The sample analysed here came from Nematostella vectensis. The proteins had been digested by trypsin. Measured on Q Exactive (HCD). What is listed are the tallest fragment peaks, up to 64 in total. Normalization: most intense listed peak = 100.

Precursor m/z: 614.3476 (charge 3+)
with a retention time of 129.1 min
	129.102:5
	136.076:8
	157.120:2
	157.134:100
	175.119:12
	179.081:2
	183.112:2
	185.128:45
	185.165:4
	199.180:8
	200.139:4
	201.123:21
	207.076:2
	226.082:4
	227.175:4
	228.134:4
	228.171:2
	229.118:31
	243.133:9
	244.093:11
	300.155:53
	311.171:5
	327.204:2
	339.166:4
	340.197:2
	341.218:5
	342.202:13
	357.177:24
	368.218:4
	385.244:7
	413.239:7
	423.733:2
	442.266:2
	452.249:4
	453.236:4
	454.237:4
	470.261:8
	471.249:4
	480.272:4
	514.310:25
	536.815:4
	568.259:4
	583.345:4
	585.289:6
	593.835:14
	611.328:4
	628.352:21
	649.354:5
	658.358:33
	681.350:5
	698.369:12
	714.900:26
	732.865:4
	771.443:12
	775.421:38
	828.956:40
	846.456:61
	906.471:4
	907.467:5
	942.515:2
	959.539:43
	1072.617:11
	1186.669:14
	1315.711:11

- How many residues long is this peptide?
  16 residues.

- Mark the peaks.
  - a2, 157.134
- y7, 846.456
- b3, 300.155
- b2, 185.128
- y8, 959.539
- y14 2+, 828.956
- y6, 775.421
- y11 2+, 658.358
- internal LD, 229.118
- y12 2+, 714.900
- y4, 514.310
- internal IEN, 357.177
- internal LD-CO, 201.123
- y5, 628.352
- y10, 1186.669
- y10 2+, 593.835
- internal LDL, 342.202
- y1, 175.119
- y13 2+, 771.443
- y11, 1315.711
- internal EN, 244.093
- y9, 1072.617
- internal IE, 243.133
- internal LIEN, 470.261
- internal LI-CO, 199.180
- b4, 413.239
- a4, 385.244
- y11-H2O 2+, 649.354
- internal NLL, 341.218
- y8 2+, 480.272
- internal NL-CO, 200.139
- internal LI, 227.175
- y5-NH3, 611.328
- internal NPNK, 454.237
- internal EN-H2O, 226.082
- internal NL, 228.134
- y9 2+, 536.815
- internal IEN-H2O, 339.166
- y7 2+, 423.733
- internal PNK, 340.197
- y8-NH3, 942.515

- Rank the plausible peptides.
  ALDLIENLLAFNPNKR (prob. 99%)

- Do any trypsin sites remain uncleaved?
  n = 1; after K15.